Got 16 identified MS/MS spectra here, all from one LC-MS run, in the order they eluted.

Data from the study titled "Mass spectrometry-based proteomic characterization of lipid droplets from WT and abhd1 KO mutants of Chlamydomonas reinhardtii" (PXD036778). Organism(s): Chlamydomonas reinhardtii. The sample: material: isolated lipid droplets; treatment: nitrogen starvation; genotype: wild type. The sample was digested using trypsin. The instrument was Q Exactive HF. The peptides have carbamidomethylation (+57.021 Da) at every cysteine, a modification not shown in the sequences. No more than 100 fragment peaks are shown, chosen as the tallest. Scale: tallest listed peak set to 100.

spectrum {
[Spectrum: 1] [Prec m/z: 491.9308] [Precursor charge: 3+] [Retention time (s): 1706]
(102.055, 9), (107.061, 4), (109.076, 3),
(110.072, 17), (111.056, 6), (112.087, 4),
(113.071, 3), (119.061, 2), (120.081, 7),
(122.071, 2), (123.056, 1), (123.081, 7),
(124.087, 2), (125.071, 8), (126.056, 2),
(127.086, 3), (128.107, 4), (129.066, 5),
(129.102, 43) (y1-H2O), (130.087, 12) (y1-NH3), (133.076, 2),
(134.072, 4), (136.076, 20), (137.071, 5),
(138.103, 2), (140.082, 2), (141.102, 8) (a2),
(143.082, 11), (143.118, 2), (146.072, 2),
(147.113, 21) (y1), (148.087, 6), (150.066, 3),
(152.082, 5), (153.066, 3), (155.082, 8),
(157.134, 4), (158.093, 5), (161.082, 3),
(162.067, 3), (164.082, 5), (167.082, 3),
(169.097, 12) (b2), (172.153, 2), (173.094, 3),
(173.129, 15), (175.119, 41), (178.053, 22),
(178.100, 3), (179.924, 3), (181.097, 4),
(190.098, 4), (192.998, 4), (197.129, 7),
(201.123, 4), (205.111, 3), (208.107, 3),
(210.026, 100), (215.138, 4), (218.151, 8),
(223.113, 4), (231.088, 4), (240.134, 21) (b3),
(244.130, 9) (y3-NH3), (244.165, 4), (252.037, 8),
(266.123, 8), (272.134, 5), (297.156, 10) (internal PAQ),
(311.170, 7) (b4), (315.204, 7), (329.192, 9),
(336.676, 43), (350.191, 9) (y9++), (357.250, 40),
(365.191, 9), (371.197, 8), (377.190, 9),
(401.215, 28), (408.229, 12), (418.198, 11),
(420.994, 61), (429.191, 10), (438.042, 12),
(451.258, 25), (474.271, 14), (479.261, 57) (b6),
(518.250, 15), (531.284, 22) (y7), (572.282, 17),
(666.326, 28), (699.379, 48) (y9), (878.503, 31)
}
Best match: APAAPAPAQPAAAAGGGK
Confidence: 0.90

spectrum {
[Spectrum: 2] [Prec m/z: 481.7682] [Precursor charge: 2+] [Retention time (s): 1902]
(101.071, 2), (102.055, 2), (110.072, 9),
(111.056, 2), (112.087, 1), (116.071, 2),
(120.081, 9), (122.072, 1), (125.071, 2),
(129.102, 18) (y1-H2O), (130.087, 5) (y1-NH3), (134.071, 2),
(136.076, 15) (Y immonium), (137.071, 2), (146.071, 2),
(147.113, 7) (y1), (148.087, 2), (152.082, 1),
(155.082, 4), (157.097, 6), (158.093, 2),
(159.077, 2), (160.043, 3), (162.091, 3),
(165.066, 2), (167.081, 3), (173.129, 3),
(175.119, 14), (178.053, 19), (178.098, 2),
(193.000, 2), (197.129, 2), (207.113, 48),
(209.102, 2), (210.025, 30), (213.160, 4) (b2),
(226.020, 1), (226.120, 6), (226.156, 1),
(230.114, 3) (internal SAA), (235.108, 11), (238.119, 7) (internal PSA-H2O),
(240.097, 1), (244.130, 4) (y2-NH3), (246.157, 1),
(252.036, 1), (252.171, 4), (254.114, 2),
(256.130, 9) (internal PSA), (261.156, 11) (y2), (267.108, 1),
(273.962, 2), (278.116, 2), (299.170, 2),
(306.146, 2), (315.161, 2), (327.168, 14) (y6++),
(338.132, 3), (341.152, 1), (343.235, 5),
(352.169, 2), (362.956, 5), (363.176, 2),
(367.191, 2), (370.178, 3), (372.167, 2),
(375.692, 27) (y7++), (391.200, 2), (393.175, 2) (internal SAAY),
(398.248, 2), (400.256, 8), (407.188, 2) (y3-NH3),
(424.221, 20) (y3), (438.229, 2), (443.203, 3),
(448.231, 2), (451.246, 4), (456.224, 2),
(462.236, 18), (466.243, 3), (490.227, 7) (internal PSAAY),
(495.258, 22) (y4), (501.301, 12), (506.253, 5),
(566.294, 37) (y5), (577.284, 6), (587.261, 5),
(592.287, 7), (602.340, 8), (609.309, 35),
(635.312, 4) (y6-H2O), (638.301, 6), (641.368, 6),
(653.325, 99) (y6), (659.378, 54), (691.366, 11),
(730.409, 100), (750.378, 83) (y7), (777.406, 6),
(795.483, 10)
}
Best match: VLPSAAYNK
Confidence: 0.99
Likely co-fragmented peptide: SFAGTTGPVK, 2+, precursor 482.76. Ions: b2 235.11, b3 306.15, y3 343.24, y4 400.26, y5 501.30, y8 730.41

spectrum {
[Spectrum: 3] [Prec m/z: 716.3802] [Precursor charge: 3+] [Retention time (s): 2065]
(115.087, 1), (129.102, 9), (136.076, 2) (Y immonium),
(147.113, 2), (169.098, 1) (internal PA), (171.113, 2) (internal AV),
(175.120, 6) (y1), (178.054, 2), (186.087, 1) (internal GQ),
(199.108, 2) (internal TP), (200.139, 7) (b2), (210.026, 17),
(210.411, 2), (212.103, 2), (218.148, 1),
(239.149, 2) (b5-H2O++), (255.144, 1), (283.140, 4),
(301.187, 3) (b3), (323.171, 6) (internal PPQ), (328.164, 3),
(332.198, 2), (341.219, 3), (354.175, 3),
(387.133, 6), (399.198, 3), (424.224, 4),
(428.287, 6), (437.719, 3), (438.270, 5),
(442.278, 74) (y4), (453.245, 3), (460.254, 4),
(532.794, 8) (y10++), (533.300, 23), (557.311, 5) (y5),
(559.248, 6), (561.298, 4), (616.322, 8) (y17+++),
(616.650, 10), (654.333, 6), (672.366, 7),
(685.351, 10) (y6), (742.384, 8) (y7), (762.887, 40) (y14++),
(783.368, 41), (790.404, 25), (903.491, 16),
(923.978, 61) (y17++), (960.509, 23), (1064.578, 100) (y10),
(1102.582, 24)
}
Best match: AKTPPQPAYEPPKGQDPAVR
Confidence: 0.90

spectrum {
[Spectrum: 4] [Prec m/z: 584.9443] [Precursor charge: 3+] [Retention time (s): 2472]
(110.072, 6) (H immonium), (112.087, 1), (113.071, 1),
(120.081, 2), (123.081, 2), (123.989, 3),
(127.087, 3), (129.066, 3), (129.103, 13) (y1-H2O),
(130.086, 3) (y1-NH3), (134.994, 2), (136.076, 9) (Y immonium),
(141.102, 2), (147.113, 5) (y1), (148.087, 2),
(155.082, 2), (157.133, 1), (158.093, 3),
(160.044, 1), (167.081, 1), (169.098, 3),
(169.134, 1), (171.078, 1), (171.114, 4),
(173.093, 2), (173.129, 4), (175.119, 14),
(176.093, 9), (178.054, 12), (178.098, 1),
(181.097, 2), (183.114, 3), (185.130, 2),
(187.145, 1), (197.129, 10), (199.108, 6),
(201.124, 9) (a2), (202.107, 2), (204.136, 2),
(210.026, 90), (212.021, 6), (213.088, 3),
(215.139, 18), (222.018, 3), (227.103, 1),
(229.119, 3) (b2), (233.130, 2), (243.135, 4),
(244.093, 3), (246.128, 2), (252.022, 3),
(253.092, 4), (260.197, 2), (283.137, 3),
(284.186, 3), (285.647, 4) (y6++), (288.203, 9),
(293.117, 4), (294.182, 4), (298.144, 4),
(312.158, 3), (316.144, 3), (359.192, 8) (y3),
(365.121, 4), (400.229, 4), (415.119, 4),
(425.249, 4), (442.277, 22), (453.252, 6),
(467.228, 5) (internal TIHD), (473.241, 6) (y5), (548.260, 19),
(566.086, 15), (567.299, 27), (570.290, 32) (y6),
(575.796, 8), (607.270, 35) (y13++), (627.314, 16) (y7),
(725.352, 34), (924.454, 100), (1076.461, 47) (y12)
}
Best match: IDPTIHDGGGYGPGGPDK
Confidence: 0.90

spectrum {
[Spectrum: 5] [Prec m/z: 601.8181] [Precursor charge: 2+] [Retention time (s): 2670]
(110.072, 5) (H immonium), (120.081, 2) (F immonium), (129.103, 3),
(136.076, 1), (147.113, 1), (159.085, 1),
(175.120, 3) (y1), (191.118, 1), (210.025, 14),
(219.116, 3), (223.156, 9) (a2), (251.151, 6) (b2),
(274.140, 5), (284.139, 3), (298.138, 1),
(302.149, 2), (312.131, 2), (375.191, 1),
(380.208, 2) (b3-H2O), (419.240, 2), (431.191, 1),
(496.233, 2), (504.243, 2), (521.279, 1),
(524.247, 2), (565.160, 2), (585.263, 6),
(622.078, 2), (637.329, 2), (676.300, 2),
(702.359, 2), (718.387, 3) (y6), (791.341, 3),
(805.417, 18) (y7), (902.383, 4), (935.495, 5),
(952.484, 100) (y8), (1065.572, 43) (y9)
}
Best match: HLFSTNLNTR
Confidence: 0.99

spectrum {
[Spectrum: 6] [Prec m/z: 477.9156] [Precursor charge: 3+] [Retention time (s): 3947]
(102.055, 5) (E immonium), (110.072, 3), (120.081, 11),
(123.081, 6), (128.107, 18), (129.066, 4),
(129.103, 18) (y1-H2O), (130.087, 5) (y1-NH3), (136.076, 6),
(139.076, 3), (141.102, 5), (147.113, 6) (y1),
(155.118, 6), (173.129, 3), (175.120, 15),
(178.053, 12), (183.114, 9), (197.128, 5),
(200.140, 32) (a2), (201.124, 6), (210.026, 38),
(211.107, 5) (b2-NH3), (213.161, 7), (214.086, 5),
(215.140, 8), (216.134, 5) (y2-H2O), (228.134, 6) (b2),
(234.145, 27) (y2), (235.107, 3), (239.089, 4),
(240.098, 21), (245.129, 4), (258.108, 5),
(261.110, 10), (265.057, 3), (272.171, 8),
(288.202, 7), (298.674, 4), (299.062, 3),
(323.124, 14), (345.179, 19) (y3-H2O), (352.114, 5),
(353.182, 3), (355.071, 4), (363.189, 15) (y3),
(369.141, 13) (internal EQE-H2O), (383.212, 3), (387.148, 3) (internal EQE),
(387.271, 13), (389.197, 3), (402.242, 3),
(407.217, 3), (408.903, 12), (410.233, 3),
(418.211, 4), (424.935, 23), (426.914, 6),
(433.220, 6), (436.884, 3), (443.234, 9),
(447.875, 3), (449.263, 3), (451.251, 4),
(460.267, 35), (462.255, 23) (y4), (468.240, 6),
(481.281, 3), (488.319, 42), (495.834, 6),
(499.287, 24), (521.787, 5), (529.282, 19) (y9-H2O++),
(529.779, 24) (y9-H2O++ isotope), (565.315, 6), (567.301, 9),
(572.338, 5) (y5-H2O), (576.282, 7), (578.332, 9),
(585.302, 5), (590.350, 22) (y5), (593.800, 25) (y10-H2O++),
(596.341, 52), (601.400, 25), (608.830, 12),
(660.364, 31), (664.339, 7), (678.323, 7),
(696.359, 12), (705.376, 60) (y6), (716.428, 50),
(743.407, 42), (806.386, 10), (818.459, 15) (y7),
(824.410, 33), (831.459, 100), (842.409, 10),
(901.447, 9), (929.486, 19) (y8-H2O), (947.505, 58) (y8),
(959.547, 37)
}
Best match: NIEQELDKVESK
Confidence: 0.99

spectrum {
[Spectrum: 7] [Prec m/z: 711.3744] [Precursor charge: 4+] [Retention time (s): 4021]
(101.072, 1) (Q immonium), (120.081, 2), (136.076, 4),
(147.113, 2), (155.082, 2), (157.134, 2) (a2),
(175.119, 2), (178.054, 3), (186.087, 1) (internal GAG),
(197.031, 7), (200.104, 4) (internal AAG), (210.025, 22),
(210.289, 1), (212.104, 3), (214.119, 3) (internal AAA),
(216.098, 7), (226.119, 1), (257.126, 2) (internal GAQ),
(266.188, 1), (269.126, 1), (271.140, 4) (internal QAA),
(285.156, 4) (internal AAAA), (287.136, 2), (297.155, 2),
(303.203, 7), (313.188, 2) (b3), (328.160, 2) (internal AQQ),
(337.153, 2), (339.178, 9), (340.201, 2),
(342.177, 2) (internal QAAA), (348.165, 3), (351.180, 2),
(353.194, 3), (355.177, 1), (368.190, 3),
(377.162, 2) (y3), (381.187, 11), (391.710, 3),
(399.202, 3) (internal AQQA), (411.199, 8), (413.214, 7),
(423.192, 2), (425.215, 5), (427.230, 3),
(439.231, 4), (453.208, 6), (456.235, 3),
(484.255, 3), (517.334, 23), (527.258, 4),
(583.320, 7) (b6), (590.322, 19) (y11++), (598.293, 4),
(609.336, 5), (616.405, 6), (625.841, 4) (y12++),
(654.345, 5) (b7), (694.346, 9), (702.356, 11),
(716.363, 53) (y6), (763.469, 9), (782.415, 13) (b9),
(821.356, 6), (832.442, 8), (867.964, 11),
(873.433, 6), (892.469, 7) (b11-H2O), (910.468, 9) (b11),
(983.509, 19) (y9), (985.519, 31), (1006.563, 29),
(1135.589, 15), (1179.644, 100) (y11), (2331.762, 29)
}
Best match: LAQQAAAAGAGAQAGAAAAAAPVGPIPNKKDD
Confidence: 0.90

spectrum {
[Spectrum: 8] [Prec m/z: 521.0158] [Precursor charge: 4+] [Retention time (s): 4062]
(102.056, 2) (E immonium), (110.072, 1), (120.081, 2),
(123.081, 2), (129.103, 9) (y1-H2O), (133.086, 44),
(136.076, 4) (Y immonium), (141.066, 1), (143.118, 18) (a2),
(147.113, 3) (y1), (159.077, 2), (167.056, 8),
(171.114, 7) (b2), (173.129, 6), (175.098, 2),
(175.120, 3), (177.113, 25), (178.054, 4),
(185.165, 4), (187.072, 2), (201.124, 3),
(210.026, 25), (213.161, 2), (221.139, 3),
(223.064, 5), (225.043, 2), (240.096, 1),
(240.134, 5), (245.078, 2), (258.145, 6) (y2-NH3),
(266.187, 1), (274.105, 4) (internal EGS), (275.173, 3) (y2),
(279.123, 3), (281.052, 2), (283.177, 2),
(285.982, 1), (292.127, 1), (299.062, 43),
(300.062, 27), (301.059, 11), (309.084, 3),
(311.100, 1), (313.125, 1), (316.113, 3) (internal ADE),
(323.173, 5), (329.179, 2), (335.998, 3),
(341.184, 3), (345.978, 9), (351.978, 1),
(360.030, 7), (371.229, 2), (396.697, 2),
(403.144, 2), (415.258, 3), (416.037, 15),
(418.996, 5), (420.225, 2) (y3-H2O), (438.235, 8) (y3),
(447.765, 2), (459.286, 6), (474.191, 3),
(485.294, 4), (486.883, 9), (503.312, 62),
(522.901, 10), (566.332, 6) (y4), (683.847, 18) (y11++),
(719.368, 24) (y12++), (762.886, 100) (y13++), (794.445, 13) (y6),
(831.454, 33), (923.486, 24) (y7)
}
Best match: GLEGSLSADEAKEVEKYQK
Confidence: 0.99

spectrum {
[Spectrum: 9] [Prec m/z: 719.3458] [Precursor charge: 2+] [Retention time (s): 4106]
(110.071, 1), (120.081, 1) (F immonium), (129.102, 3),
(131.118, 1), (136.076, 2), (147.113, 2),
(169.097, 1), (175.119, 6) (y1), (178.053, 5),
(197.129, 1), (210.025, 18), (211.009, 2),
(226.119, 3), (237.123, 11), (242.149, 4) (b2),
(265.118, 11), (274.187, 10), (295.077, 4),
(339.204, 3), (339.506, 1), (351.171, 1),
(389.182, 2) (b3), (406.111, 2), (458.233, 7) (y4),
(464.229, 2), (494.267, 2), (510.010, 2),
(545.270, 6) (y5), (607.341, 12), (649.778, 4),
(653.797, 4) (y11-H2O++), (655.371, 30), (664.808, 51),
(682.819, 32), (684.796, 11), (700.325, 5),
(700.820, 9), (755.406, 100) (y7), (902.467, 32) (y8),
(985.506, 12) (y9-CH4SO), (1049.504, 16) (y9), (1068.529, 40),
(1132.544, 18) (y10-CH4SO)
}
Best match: IQM(ox)M(ox)FPLSGPER
Confidence: 0.99

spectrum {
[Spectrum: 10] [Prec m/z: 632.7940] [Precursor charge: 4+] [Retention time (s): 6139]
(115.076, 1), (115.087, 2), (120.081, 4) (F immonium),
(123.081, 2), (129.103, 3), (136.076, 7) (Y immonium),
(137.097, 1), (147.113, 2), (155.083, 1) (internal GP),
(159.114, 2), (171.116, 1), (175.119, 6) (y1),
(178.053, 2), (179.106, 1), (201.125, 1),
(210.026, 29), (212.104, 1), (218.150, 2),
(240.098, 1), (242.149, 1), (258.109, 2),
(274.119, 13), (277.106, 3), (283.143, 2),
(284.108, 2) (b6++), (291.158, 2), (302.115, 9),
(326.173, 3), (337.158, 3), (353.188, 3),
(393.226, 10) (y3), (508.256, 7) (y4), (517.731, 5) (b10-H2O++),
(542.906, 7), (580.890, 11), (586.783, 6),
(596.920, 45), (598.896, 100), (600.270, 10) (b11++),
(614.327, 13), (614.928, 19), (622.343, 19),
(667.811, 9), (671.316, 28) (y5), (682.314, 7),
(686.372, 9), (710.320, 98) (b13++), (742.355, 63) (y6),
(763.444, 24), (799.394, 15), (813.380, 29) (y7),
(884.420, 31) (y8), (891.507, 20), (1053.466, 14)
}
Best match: GDDHAARLESFYGPQAAAYDAFR
Confidence: 0.90

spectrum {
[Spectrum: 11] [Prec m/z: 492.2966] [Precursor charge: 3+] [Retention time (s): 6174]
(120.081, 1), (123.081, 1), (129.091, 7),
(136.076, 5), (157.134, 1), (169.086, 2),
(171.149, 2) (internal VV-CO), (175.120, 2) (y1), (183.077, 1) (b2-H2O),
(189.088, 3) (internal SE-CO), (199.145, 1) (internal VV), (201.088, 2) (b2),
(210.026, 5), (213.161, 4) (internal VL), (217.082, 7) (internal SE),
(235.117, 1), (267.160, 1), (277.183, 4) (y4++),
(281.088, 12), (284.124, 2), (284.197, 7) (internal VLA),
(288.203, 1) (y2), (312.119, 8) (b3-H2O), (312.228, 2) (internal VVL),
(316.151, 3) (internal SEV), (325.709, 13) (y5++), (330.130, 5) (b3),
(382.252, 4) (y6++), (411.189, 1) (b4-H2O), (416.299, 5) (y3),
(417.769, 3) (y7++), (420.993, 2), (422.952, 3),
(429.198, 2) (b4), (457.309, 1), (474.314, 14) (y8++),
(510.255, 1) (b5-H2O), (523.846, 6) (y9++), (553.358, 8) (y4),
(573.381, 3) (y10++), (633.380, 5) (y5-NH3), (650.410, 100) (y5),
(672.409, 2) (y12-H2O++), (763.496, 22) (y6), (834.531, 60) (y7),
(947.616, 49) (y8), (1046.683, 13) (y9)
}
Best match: (ac)-ASEVVLALPHKLR
Confidence: 0.99

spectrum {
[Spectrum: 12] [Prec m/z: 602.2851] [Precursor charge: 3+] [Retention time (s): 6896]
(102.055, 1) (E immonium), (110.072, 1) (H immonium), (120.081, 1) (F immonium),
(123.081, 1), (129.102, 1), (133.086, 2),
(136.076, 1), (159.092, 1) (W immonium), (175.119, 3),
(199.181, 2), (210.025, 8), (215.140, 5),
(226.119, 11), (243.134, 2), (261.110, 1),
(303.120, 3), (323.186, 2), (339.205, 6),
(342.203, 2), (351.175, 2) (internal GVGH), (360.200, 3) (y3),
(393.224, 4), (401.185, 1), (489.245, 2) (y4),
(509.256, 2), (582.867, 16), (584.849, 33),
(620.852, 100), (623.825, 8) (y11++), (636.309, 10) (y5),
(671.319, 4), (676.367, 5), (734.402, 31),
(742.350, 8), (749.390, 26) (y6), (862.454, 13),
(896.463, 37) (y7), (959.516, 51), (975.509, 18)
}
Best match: GGEEWGVGHFLFEQRG
Confidence: 0.90

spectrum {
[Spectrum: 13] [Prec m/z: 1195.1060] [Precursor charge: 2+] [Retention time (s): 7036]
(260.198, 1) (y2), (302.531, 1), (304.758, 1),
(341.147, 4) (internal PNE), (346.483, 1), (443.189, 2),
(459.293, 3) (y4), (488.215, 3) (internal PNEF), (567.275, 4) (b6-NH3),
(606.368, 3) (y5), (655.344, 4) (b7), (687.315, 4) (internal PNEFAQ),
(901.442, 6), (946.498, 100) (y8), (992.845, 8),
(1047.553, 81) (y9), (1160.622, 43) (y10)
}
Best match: LVDAANAM(ox)DQAIITPNEFAQIK
Confidence: 0.90

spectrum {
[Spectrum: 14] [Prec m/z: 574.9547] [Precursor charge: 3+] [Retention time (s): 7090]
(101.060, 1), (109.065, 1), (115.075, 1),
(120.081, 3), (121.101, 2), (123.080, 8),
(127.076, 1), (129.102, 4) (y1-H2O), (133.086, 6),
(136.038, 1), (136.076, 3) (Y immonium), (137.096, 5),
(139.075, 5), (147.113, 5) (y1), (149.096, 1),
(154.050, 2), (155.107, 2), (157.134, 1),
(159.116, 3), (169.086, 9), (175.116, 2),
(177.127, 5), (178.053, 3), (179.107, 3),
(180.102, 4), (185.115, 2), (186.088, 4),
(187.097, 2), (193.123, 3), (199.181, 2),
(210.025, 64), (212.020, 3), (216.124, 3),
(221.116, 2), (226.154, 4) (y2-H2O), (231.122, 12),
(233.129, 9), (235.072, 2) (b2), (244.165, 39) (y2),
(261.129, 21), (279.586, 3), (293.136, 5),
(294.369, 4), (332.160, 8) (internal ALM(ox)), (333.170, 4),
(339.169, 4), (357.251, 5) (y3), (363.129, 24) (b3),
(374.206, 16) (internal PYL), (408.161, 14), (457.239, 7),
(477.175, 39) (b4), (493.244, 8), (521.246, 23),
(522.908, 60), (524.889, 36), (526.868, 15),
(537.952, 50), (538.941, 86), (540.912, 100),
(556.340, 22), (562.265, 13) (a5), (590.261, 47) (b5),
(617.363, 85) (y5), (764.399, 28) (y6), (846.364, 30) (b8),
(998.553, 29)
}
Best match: SM(ox)QNLANALM(ox)PYLPK
Confidence: 0.99

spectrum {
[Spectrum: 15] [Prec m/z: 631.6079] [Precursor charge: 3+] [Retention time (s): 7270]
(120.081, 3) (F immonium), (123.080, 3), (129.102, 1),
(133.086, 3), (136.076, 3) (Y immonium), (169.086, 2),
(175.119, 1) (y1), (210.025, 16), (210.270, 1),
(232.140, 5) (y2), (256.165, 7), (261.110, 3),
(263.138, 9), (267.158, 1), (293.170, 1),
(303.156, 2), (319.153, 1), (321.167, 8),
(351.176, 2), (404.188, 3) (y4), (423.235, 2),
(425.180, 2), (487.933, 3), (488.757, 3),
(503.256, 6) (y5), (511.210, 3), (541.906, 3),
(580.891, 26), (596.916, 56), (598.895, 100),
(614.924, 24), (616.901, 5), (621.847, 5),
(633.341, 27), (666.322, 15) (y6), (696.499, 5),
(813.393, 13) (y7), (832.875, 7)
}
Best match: DCEGYVADGLFYVGDGR
Confidence: 0.90

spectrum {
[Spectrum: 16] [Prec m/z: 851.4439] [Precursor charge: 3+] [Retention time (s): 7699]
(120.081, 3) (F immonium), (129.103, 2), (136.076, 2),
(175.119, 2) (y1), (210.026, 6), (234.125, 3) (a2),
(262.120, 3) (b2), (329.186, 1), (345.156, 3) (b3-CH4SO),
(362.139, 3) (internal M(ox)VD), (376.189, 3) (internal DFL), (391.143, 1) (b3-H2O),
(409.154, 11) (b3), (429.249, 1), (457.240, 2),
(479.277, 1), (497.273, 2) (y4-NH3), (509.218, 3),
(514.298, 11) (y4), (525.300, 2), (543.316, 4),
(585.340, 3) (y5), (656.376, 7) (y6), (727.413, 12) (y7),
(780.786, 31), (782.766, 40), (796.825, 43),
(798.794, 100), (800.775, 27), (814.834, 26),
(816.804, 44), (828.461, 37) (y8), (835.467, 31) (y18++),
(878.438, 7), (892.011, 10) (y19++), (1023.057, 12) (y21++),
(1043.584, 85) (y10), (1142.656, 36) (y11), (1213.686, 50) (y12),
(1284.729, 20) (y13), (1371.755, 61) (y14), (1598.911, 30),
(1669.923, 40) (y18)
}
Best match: NFM(ox)VDFLAGGLSAAVSKTAAAPIER
Confidence: 0.99